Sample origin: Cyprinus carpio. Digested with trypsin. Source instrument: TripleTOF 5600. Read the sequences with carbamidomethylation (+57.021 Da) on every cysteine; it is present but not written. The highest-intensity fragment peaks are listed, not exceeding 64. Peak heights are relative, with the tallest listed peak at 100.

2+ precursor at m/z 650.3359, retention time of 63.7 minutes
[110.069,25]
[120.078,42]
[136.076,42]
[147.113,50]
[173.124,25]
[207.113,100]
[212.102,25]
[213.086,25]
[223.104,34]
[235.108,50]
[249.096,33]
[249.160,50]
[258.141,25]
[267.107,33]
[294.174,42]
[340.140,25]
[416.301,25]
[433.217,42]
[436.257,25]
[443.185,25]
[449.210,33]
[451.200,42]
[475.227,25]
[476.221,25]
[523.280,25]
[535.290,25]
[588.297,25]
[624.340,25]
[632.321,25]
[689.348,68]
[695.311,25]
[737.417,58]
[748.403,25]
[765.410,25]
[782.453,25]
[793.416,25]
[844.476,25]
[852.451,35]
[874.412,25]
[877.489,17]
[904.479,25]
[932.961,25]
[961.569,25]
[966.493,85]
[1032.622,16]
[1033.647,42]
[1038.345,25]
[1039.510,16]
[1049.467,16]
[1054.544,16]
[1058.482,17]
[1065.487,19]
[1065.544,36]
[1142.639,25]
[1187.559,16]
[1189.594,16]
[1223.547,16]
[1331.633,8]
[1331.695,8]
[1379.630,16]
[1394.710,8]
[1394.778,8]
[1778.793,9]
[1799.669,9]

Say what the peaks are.
y1 147.11
y4 436.26
y5 523.28
y6 624.34
y7 737.42
y8 852.45
y9 966.49
y10 1065.54
b2 235.11
y9-NH3++ 475.23
a2 207.11

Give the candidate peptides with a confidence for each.
1. SFVNDITSAAFK (0.99)

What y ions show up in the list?
y1, y4, y5, y6, y7, y8, y9 and y10.